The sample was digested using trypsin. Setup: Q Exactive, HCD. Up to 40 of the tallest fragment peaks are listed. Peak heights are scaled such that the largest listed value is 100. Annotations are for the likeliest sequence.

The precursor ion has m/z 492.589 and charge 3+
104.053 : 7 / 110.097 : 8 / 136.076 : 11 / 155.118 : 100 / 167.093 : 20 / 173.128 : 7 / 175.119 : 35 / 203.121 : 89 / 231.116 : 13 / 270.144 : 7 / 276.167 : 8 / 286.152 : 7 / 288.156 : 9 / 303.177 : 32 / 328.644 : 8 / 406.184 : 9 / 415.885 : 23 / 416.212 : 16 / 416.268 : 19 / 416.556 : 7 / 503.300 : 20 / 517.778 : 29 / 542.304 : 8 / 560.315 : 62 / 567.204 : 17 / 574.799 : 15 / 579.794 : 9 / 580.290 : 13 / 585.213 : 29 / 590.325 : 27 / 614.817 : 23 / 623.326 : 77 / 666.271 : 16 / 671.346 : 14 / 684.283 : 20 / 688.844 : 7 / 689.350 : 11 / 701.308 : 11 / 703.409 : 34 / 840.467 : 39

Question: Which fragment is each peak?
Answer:
175.119 y1
590.325 y5
703.409 y6
840.467 y7
517.778 y8^2
574.799 y9^2
623.326 y10^2
415.885 y10^3
688.844 y11^2
231.116 b2
614.817 y10-17^2
203.121 a2
406.184 internal PNH[Carbamidomethyl]
416.212 internal SQTV
104.053 Imm-M
689.350 y11^2 isotope

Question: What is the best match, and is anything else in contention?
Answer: VMPNH[Carbamidomethyl]HLSQTVR
Conf.: strong, 85%
Competing matches: anything else, very weak, 15%